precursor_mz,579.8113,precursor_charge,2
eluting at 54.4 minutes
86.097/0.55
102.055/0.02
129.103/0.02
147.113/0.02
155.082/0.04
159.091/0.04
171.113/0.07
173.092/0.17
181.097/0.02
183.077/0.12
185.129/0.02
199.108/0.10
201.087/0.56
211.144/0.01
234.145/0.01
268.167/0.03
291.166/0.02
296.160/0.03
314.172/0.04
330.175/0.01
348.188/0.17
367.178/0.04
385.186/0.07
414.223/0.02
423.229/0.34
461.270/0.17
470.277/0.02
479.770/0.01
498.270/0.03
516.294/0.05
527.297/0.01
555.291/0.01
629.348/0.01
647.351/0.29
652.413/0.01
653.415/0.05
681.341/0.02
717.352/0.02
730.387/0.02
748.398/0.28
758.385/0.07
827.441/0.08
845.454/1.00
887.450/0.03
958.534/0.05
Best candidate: EALPTWLGGSK (0.99)
Modifications: none
Molecular formula: C53H83N13O16
Precursor error: -0.0 ppm
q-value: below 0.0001
Protein: HIG1 domain-containing protein (SMACR_07384, A0A8S8ZK36)
Precursor neutral mass: 1157.608 Da
Order taken from the database: E1-A2
Annotation: 86.097: immonium L/I | 102.055: a1 | 129.103: y1-H2O | 147.113: y1 | 159.091: immonium W | 171.113: internal LG | 173.092: a2 | 181.097: internal PT-H2O | 183.077: b2-H2O | 185.129: internal AL | 199.108: internal PT | 201.087: b2 | 211.144: internal LP | 234.145: y2 | 291.166: y3 | 296.160: b3-H2O | 314.172: b3 | 330.175: y4-H2O | 348.188: y4 | 367.178: internal PTW-H2O | 385.186: internal PTW | 414.223: y8-H2O^2 | 423.229: y8^2 | 461.270: y5 | 479.770: y9^2 | 498.270: internal LPTW | 555.291: internal PTWLG | 629.348: y6-H2O | 647.351: y6 | 730.387: y7-H2O | 748.398: y7 | 827.441: y8-H2O | 845.454: y8 | 958.534: y9

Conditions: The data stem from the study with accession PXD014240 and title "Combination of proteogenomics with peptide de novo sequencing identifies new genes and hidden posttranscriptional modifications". Material from Sordaria macrospora was analysed. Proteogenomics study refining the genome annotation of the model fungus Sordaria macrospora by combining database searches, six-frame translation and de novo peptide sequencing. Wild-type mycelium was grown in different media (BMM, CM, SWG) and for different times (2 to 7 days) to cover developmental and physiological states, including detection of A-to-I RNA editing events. The sample: strain: R19027 (wild type); genotype: wild type; genome: PRJNA391581; material: mycelium; time: 7 days; medium: BMM liquid medium; method: trypsin digestion, pH 8. enzyme=trypsin.